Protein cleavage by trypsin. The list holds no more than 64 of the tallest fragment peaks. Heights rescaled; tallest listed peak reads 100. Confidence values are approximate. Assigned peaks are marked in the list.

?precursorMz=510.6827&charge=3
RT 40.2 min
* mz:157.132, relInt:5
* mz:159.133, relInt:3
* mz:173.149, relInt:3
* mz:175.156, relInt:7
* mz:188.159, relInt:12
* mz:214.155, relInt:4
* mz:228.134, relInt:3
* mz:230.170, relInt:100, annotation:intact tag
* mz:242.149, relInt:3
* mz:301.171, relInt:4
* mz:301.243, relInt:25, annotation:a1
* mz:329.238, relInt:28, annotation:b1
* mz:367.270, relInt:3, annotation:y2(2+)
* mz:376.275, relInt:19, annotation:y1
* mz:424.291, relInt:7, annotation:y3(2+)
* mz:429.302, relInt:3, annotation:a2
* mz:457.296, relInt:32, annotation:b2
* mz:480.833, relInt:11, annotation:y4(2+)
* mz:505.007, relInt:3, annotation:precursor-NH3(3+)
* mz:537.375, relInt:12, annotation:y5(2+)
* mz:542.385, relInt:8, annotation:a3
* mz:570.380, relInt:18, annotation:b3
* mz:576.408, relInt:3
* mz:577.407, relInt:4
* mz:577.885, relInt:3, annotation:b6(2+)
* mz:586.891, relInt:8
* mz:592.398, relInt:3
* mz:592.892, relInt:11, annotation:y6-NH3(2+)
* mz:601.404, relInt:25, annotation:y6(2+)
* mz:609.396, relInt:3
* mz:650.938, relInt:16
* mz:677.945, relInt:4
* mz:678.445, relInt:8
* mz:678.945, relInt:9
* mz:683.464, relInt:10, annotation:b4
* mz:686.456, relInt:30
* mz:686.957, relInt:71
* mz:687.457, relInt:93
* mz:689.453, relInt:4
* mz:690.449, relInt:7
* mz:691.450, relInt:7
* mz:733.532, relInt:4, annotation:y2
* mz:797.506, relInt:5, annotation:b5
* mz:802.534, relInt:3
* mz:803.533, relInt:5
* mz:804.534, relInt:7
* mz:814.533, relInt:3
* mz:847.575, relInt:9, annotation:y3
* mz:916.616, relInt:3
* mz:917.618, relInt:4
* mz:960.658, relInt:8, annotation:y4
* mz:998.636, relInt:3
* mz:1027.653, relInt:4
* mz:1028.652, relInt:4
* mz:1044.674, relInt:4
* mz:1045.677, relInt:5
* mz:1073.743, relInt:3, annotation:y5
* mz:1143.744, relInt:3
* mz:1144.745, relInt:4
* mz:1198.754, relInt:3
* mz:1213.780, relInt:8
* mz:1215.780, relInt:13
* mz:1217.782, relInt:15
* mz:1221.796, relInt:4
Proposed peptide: [TMT6plex]-VQIINK[TMT6plex]K[TMT6plex], probability 99%
PTMs: a TMT 6/10/11-plex tag on the N-terminus, a TMT 6/10/11-plex tag on K6 and a TMT 6/10/11-plex tag on K7 | Chemical formula: C62[13C]12H131N14[15N]3O16 | Calculated mass: 1529.0273 Da | Mass error: -0.7 ppm | Explained intensity: 46% | Cleavages seen: 6 of 6 | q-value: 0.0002 | Taxon: Homo sapiens | Measured neutral mass: 1529.026 Da | Order not fixed by the main ion series: none